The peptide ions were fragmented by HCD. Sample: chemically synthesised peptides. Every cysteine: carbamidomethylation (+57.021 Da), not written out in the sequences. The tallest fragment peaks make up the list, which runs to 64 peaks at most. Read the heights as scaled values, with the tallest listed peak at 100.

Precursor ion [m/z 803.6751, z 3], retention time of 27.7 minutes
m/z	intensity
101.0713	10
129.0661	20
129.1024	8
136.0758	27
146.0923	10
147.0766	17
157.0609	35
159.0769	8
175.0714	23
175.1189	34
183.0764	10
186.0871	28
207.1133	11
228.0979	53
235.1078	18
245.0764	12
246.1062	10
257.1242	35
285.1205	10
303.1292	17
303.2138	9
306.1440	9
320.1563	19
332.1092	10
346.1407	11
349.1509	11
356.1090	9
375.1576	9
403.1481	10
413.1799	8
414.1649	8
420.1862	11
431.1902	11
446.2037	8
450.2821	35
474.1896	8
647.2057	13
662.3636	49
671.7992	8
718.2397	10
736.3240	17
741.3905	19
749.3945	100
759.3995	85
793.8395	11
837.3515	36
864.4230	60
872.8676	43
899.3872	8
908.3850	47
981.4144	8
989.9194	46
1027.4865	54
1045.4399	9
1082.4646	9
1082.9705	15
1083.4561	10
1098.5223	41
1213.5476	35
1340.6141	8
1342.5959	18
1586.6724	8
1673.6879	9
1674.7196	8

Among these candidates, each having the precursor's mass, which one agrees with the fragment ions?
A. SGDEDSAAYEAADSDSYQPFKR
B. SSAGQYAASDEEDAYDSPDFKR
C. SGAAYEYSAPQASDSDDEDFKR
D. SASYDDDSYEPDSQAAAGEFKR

B, SSAGQYAASDEEDAYDSPDFKR. Compare the matched b and y ions: 3 for A, 24 for B, 3 for C and 6 for D.

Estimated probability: 0.99
What each peak is: imm Q = 101.0713 | AG internal = 129.0661 | imm Y = 136.0758 | a2+ = 147.0766 | b2-H2O+ = 157.0609 | SA internal = 159.0769 | b2+ = 175.0714 | y1+ = 175.1189 | GQ internal = 186.0871 | YA-CO internal = 207.1133 | b3-H2O+ = 228.0979 | YA internal = 235.1078 | DE internal = 245.0764 | b3+ = 246.1062 | AGQ internal = 257.1242 | b4-H2O+ = 285.1205 | b4+ = 303.1292 | y2+ = 303.2138 | YAA internal = 306.1440 | SDE internal = 332.1092 | GQY internal = 349.1509 | ASDE internal = 403.1481 | b5-H2O+ = 413.1799 | b5-NH3+ = 414.1649 | AGQY internal = 420.1862 | b5+ = 431.1902 | y3+ = 450.2821 | y5+ = 662.3636 | y11++ = 671.7992 | b8+ = 736.3240 | y6+ = 749.3945 | y13++ = 793.8395 | y14++ = 837.3515 | y7+ = 864.4230 | y15++ = 872.8676 | y16-H2O++ = 899.3872 | y16++ = 908.3850 | y17-NH3++ = 981.4144 | y17++ = 989.9194 | y8+ = 1027.4865 | y18-NH3++ = 1045.4399 | y19++ = 1082.4646 | y19++ iso1 = 1082.9705 | y9+ = 1098.5223 | y10+ = 1213.5476 | y11+ = 1342.5959 | y13+ = 1586.6724 | y14+ = 1673.6879